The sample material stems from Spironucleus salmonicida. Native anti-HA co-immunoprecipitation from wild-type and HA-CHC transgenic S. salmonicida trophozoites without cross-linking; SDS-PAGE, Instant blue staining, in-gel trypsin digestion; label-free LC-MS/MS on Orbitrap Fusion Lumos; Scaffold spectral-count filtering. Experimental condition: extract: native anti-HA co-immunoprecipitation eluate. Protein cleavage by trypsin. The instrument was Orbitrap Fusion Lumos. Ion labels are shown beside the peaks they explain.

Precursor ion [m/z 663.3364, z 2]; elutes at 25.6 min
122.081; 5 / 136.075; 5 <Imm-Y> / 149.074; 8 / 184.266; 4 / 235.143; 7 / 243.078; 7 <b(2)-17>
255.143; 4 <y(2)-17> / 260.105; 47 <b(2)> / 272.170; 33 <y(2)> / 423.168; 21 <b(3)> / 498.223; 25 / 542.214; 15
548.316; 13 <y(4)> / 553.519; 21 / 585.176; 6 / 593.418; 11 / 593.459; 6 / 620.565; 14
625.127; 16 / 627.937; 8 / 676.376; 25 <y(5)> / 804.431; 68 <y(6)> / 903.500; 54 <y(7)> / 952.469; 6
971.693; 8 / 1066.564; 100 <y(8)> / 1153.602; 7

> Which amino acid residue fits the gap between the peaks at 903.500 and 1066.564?
Measured gap 163.064 versus residue mass 163.063: a match to tyrosine (Y).

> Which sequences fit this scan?
MQYVQQYLPR - 99%

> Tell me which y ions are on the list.
y2, y4, y5, y6, y7 and y8.

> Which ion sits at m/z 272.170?
m/z 272.170 corresponds to y(2), i.e. the last 2 residues (PR), charge 1+.

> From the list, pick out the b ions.
b2 and b3.